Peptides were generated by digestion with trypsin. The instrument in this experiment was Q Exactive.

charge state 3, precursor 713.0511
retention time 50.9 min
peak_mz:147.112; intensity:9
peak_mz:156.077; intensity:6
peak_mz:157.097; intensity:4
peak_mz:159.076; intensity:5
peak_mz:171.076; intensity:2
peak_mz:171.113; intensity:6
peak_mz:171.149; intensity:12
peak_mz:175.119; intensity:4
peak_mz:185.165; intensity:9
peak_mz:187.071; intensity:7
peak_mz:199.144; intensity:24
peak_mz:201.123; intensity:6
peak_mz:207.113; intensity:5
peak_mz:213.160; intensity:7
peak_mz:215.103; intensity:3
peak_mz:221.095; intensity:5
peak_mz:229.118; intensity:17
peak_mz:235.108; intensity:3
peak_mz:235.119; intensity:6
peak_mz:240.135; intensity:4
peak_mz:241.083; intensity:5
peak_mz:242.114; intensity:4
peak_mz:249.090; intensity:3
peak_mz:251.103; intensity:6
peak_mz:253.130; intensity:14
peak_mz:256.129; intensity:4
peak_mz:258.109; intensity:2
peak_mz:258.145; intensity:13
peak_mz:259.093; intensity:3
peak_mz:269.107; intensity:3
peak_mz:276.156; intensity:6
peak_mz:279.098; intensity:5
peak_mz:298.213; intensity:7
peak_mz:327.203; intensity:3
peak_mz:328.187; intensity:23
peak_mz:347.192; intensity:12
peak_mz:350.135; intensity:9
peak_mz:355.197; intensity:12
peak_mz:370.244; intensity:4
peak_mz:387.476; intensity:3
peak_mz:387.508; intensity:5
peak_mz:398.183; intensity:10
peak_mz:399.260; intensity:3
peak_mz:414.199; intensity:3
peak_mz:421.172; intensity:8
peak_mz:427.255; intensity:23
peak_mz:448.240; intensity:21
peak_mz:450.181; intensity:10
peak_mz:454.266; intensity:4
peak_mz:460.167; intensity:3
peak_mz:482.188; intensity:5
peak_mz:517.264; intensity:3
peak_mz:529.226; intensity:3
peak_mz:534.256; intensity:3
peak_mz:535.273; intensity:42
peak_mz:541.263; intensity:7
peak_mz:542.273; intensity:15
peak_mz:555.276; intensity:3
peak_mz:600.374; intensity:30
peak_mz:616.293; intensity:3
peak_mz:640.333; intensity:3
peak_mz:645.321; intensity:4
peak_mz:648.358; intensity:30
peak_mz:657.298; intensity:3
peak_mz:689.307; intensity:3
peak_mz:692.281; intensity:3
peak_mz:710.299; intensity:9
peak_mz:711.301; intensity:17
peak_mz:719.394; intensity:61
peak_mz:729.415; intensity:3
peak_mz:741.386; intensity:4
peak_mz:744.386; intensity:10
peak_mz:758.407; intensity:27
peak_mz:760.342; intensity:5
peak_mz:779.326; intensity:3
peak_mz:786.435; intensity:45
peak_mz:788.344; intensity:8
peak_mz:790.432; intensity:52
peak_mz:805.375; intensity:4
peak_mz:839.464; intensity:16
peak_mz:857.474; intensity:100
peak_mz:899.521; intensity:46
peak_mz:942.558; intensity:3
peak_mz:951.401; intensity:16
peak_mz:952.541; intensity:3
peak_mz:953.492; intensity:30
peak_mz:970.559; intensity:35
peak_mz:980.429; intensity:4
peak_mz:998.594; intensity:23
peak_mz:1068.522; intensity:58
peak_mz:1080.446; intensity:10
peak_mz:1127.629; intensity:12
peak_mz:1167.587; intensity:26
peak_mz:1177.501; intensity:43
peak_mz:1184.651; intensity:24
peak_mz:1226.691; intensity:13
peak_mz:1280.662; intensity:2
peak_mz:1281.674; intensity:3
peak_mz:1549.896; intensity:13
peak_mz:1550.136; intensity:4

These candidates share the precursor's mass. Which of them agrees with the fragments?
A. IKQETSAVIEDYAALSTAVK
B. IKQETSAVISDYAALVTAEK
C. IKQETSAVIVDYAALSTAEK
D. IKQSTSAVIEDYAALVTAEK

C, IKQETSAVIVDYAALSTAEK. Matched b and y ions stand at 7 for A, 10 for B, 17 for C and 5 for D.

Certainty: confident
Ions assigned:
147.112	y1
276.156	y2
347.192	y3
448.240	y4
535.273	y5
648.358	y6
719.394	y7
790.432	y8
953.492	y9
1068.522	y10
1167.587	y11
1280.662	y12
370.244	b3
758.407	b7
857.474	b8
970.559	b9
1184.651	b11
258.145	y2-H2O
517.264	y5-H2O
741.386	b7-NH3
839.464	b8-H2O
952.541	b9-H2O
942.558	a9
159.076	internal-SA
171.113	internal-AV
185.165	internal-VI-CO
201.123	internal-LS
207.113	internal-YA-CO
213.160	internal-VI
215.103	internal-VD
235.108	internal-YA
251.103	internal-DY-CO
258.109	internal-QE
279.098	internal-DY
328.187	internal-IVD
350.135	internal-DYA
421.172	internal-DYAA
1281.674	y12+i
Likely interfering peptide: VVVEVIGEPSAVVK/2 at m/z 712.92, with b2 199.144, b3 298.213, b4 427.255, y6 600.374, y7 729.415, y8 786.435, y9 899.521, y10 998.594, y11 1127.629, y12 1226.691